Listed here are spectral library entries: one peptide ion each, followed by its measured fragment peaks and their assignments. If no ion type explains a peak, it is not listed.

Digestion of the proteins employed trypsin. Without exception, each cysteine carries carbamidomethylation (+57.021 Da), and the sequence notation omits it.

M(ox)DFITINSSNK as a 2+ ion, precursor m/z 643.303
763.395   498 [y7]
435.222   853 [y4]
410.145   914 [b3]
348.188   667 [y3]
346.140   709 [b3-CH4SO]
263.072   996 [b2]
261.161   999 [y2]
199.072   747 [b2-CH4SO]
129.103   689 [y1-H2O]
120.082   664 [immonium F]
Assignment confidence: firm

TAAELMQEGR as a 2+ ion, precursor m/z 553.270
933.461   416 [y8]
862.405   500 [y7]
844.381   251 [y7-H2O]
733.376   749 [y6]
620.281   999 [y5]
489.235   250 [y4]
361.186   355 [y3]
244.129   833 [b3]
232.141   666 [y2]
215.115   333 [y2-NH3]
145.096   583 [a2]
Assignment confidence: firm

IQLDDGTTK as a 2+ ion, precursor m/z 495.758
877.426   213 [y8]
860.395   311 [y8-NH3]
859.404   463 [y8-H2O]
749.360   999 [y7]
731.344   244 [y7-H2O]
636.289   396 [y6]
521.266   323 [y5]
430.212   201 [y8-H2O^2]
406.233   640 [y4]
388.218   286 [y4-H2O]
349.209   201 [y3]
248.165   762 [y2]
242.150   414 [b2]
231.061   177 [int. DD]
225.127   579 [b2-NH3]
147.111   262 [y1]
Assignment confidence: firm